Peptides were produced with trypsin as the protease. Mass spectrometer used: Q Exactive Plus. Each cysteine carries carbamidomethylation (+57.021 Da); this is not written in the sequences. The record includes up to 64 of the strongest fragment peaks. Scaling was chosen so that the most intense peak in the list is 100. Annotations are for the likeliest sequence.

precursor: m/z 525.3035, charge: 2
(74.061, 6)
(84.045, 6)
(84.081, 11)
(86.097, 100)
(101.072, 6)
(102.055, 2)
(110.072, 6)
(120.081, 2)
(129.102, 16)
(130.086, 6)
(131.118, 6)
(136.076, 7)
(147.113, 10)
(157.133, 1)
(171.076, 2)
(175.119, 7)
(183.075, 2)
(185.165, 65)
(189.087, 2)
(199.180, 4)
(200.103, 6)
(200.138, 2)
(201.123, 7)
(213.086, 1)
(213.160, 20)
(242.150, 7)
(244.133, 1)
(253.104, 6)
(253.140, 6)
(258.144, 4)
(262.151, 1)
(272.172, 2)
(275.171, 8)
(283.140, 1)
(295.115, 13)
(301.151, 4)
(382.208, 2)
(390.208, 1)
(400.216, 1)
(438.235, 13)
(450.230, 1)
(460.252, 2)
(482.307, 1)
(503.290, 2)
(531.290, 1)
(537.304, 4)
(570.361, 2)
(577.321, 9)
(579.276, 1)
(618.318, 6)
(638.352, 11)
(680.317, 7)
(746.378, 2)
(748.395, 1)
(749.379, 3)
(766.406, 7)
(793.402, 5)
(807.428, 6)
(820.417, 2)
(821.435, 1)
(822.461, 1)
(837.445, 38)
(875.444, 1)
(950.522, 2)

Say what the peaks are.
immonium L/I (86.097); a2 (185.165); y8 (837.445); b2 (213.160); y1-H2O (129.102); y4 (438.235); y6 (638.352); immonium K-NH3 (84.081); y1 (147.113); y3 (275.171); immonium Y (136.076); y2-NH3 (201.123); y7 (766.406); immonium Q-NH3 (84.045); immonium Q (101.072); immonium T (74.061); internal AQ (200.103); y1-NH3 (130.086); y3-NH3 (258.144); y5 (537.304); internal AQT (301.151); y7-NH3 (749.379); y9 (950.522); y8-NH3 (820.417); y2-H2O (200.138); internal AQT-H2O (283.140); internal AQTV (400.216); y7-H2O (748.395)

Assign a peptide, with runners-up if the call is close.
VIAQTVYGAK [almost certain, 99%]

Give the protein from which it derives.
Monofunctional C1-tetrahydrofolate synthase, mitochondrial (Mthfd1l, Q3V3R1), residues 870 to 879.